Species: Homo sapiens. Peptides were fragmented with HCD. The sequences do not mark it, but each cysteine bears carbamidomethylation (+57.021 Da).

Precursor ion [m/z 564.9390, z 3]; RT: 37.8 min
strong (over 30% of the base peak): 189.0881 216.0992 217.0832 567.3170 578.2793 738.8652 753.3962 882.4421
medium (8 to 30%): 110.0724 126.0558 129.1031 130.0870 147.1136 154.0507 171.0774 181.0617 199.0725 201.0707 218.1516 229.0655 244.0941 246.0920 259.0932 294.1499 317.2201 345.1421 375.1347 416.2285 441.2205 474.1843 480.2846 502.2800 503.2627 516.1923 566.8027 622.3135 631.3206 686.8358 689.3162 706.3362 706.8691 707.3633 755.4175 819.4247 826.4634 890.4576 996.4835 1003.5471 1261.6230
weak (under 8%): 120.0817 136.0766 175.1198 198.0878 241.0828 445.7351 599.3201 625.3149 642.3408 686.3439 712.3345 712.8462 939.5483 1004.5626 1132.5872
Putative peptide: SESQEELALQHFM[Oxidation]K
Est. probability: 0.99
Chemical formula: C72H113N19O26S
Intensity explained: 60%
Source protein: TNF receptor-associated factor 1 (TRAF1, Q13077)
Neutral mass: 1691.795 Da
Residues whose order the peaks leave open: S1-E2, S3-Q4
Peak assignments:
  147.1136 y1
  294.1499 y2
  441.2205 y3
  578.2793 y4
  706.3362 y5
  819.4247 y6
  890.4576 y7
  445.7351 y7++
  1003.5471 y8
  502.2800 y8++
  1132.5872 y9
  566.8027 y9++
  1261.6230 y10
  631.3206 y10++
  738.8652 y12++
  217.0832 b2
  129.1031 y1-H2O
  130.0870 y1-NH3
  642.3408 y5-CH4SO
  689.3162 y5-NH3
  826.4634 y7-CH4SO
  939.5483 y8-CH4SO
  599.3201 y10-CH4SO++
  622.3135 y10-H2O++
  686.3439 y11-H2O++
  686.8358 y11-NH3++
  706.8691 y12-CH4SO++
  199.0725 b2-H2O
  189.0881 a2
  198.0878 int. SQ-H2O
  216.0992 int. SQ
  241.0828 int. EE-H2O
  259.0932 int. EE
  345.1421 int. ESQ
  474.1843 int. ESQE
  110.0724 immonium H
  120.0817 immonium F